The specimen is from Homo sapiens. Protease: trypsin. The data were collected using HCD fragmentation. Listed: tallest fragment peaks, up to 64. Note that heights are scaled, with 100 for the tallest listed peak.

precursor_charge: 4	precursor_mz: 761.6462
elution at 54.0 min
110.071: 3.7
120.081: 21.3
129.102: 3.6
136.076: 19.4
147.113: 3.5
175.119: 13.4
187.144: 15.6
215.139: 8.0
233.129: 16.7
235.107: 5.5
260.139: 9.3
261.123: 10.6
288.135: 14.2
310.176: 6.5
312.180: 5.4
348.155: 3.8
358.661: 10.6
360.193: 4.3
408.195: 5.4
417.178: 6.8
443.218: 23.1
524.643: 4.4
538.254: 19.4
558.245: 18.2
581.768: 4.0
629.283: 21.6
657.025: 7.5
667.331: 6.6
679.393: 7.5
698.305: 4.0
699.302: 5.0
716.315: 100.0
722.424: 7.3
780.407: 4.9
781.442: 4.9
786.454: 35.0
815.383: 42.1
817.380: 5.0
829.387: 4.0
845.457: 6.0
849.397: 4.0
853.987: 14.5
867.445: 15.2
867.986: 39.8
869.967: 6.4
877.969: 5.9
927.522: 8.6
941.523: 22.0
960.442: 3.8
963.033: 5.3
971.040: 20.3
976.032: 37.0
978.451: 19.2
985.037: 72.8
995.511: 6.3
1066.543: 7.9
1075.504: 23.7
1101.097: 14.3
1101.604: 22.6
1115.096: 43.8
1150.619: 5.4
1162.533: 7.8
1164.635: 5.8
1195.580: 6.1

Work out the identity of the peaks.
716.315 y6; 985.037 b16^2; 1115.096 b18^2; 815.383 y7; 867.986 b14^2; 976.032 b16-18^2; 786.454 b13^2; 1075.504 y9; 443.218 y3; 941.523 b15^2; 629.283 y5; 120.081 immonium F; 538.254 y9^2; 136.076 immonium Y; 978.451 y8; 558.245 y4; 233.129 PY-28 internal; 187.144 a2; 175.119 y1; 358.661 y6^2; 261.123 PY internal; 215.139 b2; 1162.533 y10; 657.025 b16^3; 722.424 b12^2; 1164.635 b19^2; 235.107 FS internal; 312.180 y2; 408.195 y7^2; 524.643 b13^3; 360.193 b3-18; 698.305 y6-18; 581.768 y10^2; 348.155 SPY internal; 960.442 y8-18; 110.071 immonium H

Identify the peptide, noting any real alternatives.
#1 TLYTQIRNRALIQYFSPYVSADMHR - 0.99

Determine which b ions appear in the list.
b2, b12, b13, b14, b15, b16, b18 and b19.

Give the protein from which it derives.
COP9 signalosome complex subunit 1 (GPS1, Q13098), residues 364 to 388.